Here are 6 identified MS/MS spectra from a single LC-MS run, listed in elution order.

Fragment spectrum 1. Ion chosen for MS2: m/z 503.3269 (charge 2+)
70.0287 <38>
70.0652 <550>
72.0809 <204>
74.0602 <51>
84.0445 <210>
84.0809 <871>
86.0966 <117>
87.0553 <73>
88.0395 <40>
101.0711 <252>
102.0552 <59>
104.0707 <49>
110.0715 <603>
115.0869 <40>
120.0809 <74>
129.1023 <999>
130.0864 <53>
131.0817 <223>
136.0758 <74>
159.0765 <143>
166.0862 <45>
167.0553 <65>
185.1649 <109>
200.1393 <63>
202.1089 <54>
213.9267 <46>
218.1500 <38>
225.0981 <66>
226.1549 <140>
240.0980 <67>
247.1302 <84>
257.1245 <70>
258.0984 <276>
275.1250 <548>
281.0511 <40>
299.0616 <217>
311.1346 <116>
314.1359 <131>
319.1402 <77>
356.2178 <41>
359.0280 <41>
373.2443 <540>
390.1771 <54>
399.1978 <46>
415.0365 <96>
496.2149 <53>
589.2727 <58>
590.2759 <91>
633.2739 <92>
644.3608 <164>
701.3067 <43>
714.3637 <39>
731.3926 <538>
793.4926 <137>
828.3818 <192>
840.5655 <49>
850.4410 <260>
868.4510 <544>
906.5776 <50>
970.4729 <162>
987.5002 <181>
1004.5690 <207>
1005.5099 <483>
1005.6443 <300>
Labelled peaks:
immonium V: 72.0809
immonium K-NH3: 84.0809
immonium L/I: 86.0966
immonium F: 120.0809
y1: 166.0862
a2: 185.1649
y7: 793.4926
b8: 840.5655
y8: 906.5776
p: 1005.6443
Peptide candidates:
1. VIKKKGSVF, 85%
2. other, 15%
Mass error: +1.0 ppm
Matched intensity: 17%
Bond coverage: 3 of 8
Protein match: Coiled-coil domain-containing protein 15 (CCDC15, Q0P6D6)
Neutral mass: 1004.639 Da

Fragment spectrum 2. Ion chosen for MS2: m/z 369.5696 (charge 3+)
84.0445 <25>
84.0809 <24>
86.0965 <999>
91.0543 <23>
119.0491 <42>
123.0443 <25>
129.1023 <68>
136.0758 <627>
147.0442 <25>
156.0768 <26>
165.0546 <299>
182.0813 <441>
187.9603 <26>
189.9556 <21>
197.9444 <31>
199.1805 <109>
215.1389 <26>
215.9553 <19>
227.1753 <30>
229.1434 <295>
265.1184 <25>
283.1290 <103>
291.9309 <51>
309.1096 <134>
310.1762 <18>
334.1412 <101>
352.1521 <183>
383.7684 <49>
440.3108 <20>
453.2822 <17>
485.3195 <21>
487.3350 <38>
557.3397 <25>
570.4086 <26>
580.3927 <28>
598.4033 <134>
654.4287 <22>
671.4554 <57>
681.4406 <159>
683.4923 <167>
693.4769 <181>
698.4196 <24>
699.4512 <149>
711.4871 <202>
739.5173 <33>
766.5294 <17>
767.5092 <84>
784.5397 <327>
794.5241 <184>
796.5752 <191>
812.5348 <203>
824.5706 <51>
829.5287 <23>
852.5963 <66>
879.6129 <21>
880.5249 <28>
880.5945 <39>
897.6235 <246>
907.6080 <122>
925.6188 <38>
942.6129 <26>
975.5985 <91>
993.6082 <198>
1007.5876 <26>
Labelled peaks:
immonium K-NH3: 84.0809
immonium L/I: 86.0965
immonium Y: 136.0758
y1: 182.0813
a2: 199.1805
internal IT: 215.1389
b2: 227.1753
y2-H2O: 265.1184
y2: 283.1290
b4-NH3: 453.2822
internal IRSK: 485.3195
a5: 570.4086
b5-H2O: 580.3927
b5: 598.4033
a6: 683.4923
b6-H2O: 693.4769
b6: 711.4871
a7: 796.5752
b7: 824.5706
y7: 880.5249
a8: 897.6235
b8-H2O: 907.6080
b8: 925.6188
y8-H2O: 975.5985
y8: 993.6082
Peptide candidates:
1. IIRSKIITY, 99%
Mass error: +0.9 ppm
Matched intensity: 58%
Bond coverage: 6 of 8
Protein match: Lysine--tRNA ligase (KARS1, Q15046)
Neutral mass: 1105.687 Da

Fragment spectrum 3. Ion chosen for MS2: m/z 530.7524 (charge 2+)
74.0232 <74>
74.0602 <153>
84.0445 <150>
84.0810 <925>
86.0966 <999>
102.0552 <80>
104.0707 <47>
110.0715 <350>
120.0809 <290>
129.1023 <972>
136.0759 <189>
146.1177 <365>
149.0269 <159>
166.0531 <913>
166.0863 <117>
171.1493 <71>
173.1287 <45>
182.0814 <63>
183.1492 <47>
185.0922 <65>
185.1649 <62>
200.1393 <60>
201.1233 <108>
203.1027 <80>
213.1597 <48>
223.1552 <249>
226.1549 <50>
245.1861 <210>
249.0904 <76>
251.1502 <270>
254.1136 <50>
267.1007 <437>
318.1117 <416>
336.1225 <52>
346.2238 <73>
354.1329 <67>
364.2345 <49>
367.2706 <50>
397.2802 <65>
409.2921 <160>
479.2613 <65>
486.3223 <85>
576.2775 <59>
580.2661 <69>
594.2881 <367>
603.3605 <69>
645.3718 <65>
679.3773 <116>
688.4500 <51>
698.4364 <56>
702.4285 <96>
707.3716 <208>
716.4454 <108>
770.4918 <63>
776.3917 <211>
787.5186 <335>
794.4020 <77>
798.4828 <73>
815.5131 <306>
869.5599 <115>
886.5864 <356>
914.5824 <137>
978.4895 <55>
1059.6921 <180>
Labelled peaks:
immonium T: 74.0602
immonium L/I: 86.0966
y1-CH4SO: 102.0552
immonium H: 110.0715
y1: 166.0531
y2-CH4SO: 203.1027
a2: 223.1552
y2-H2O: 249.0904
b2: 251.1502
y2: 267.1007
y3-H2O: 336.1225
b3-H2O: 346.2238
y3: 354.1329
b3: 364.2345
b4: 479.2613
b5-H2O: 576.2775
b5: 594.2881
a6: 679.3773
b6: 707.3716
b7-H2O: 776.3917
b7: 794.4020
Peptide candidates:
1. HILDDISTM[Oxidation], 99%
Mass error: -0.4 ppm
Matched intensity: 41%
Bond coverage: 7 of 8
Protein match: Caskin-2 (CASKIN2, Q8WXE0)
Neutral mass: 1059.490 Da

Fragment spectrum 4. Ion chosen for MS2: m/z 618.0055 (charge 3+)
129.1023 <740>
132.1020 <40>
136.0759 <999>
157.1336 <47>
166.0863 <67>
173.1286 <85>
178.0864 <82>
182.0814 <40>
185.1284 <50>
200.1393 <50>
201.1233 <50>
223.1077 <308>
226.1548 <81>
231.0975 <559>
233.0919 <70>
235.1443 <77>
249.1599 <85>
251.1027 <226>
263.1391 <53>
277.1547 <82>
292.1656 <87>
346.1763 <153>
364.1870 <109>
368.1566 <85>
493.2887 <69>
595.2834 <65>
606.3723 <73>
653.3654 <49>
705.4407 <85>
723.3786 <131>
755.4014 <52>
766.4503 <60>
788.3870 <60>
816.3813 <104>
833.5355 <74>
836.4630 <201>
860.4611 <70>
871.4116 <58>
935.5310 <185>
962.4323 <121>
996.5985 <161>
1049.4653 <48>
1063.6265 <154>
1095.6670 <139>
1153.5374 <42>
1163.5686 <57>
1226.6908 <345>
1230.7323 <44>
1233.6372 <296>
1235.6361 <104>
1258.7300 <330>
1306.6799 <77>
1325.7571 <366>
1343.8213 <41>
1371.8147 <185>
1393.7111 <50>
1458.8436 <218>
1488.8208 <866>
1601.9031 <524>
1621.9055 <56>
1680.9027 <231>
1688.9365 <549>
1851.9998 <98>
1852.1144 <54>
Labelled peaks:
immonium Y: 136.0759
internal SI-CO: 173.1286
internal SI: 201.1233
a2: 223.1077
y2: 231.0975
b2-H2O: 233.0919
internal YV-CO: 235.1443
internal IY-CO: 249.1599
b2: 251.1027
internal YV: 263.1391
internal IY: 277.1547
internal YK: 292.1656
b3-H2O: 346.1763
b3: 364.1870
y3: 368.1566
internal KQVH: 493.2887
y5: 595.2834
y6: 723.3786
y7: 836.4630
y8: 935.5310
y9: 1063.6265
y10: 1226.6908
y11: 1325.7571
y12: 1488.8208
y13: 1601.9031
b13: 1621.9055
y14: 1688.9365
p: 1851.9998
Peptide candidates:
1. YSIYVYKVLKQVHPD, 99%
Mass error: +0.9 ppm
Matched intensity: 62%
Bond coverage: 12 of 14
Neutral mass: 1850.995 Da

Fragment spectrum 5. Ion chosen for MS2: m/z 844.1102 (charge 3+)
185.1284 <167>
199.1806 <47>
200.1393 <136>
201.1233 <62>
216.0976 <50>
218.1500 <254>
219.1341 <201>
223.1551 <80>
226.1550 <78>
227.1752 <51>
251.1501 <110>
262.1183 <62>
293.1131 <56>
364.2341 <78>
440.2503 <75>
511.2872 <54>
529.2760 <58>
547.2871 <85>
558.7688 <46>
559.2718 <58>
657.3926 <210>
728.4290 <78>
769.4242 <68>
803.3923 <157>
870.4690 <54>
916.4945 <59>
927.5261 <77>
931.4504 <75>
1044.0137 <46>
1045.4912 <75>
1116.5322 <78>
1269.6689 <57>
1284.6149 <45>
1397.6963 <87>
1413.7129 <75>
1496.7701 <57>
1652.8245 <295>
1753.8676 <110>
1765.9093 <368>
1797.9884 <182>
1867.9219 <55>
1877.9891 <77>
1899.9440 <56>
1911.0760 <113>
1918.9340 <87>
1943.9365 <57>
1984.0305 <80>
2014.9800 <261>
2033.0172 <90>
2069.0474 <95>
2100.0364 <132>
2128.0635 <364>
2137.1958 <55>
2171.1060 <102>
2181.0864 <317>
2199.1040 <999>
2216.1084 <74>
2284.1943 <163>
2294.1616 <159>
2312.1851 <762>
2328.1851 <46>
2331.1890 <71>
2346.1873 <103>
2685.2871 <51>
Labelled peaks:
b2: 185.1284
internal LL-CO: 199.1806
y2-H2O: 201.1233
internal NT: 216.0976
y2: 219.1341
internal LL: 227.1752
internal FN: 262.1183
b5-H2O: 529.2760
b5: 547.2871
b17: 1899.9440
y18: 1984.0305
b19: 2128.0635
a20: 2171.1060
b20-H2O: 2181.0864
b20: 2199.1040
a21: 2284.1943
b21-H2O: 2294.1616
b21: 2312.1851
y21-H2O: 2328.1851
y21: 2346.1873
Peptide candidates:
1. IAFNTPTAVQKEEARQDVEALLS, 90%
Mass error: +0.5 ppm
Matched intensity: 47%
Bond coverage: 6 of 22
Protein match: Integral membrane protein 2A (ITM2A, O43736)
Neutral mass: 2529.309 Da

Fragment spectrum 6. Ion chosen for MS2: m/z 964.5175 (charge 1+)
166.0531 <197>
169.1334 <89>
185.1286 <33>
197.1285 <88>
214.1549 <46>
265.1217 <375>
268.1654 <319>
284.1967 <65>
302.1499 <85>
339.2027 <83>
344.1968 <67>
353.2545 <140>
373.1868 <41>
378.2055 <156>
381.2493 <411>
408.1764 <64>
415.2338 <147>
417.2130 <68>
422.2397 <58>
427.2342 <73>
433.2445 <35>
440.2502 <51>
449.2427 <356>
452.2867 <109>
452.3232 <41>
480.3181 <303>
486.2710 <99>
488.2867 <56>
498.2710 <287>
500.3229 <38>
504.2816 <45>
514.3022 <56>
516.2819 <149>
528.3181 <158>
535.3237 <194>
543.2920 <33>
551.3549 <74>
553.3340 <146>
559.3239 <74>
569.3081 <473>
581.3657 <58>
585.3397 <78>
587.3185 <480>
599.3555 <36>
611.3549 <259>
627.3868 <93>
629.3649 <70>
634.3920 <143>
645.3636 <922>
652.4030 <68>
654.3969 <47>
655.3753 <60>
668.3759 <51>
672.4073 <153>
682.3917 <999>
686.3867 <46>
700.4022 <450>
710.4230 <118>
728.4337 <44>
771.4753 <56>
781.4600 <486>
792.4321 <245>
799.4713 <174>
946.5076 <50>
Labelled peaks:
y1: 166.0531
internal PV-CO: 169.1334
internal AI: 185.1286
internal PV: 197.1285
y2: 265.1217
internal PVA: 268.1654
internal VAI: 284.1967
internal FPV: 344.1968
y3: 378.2055
internal PVAI: 381.2493
internal FPVA: 415.2338
b4: 417.2130
y4: 449.2427
internal PVAIV: 480.3181
a5: 488.2867
b5-H2O: 498.2710
b5: 516.2819
a6: 559.3239
b6-H2O: 569.3081
y6-CH4SO: 581.3657
b6: 587.3185
y6: 645.3636
a7: 672.4073
b7-H2O: 682.3917
b7: 700.4022
y7-CH4SO: 728.4337
a8: 771.4753
b8-H2O: 781.4600
y7: 792.4321
b8: 799.4713
p-H2O: 946.5076
Peptide candidates:
1. ATFPVAIVM[Oxidation], 99%
Mass error: +0.3 ppm
Matched intensity: 74%
Bond coverage: 7 of 8
Protein match: Deoxyribose-phosphate aldolase (DERA, Q9Y315)
Neutral mass: 963.510 Da

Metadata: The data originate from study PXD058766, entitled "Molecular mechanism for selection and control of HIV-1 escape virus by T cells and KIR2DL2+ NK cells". The study's record names Homo sapiens and Human immunodeficiency virus 1. Experimental condition: strain: CD4.221-C*12:02; material: B lymphoblastoid cells; treatment: HIV-1 NL4-3 PolV472A infection; genotype: virus Pol V472A mutant; time: 3 days post infection; extract: HLA class I peptides (W6/32 immunoprecipitation); fraction: even fraction pool. Keep in mind that nobody digested this sample with a protease before measuring it. Acquisition was done on Q Exactive HF.